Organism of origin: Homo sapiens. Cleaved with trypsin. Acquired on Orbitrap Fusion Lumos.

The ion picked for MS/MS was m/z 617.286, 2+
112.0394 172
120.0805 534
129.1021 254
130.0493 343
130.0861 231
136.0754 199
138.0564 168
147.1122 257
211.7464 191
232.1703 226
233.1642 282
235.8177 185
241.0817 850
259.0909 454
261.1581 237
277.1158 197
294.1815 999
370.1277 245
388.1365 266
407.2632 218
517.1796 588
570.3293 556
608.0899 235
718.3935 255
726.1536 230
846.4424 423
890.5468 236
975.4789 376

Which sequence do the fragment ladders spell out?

Precursor (2+) at m/z 617.286: neutral mass 1232.557 Da.

Starting from water plus a proton (19.018), the y series reads from the C-terminus:
y1 147.1122: +128.0944 = K
y2 294.1815: +147.0693 = F
y3 407.2632: +113.0817 = L/I
y4 570.3293: +163.0661 = Y
y6 846.4424: +276.1131 = a mass that would fit E + F
y7 975.4789: +129.0365 = E
The gap from the last y ion to the whole peptide (MH+) is 258.09, which corresponds to tentatively E + E

Beginning at a proton (1.007), read the b ions from the N-terminus:
b1 130.0493: +129.0420 = tentatively E
b2 259.0909: +129.0416 = E
b3 388.1365: +129.0456 = E
b4 517.1796: +129.0431 = E

b 517.1796 plus y 570.3293 differs from the neutral mass plus two protons by 147.06 = F

Sequence with mass gaps: [129.0420 Da]EEEFYLFK. Read L as L or I.

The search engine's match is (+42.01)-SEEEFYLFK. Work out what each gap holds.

- (+42.01)-S: calculated 129.043, observed 129.0420
The peptide's calculated mass is 1232.560 Da.

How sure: 99%
Identified fragments:
120.0805 → imm F
129.1021 → y1-H2O
130.0493 → b1
130.0861 → y1-NH3
136.0754 → imm Y
147.1122 → y1
233.1642 → int LF-CO
241.0817 → b2-H2O
259.0909 → b2
261.1581 → int LF
277.1158 → int EF
294.1815 → y2
370.1277 → b3-H2O
388.1365 → b3
407.2632 → y3
517.1796 → b4
570.3293 → y4
846.4424 → y6
975.4789 → y7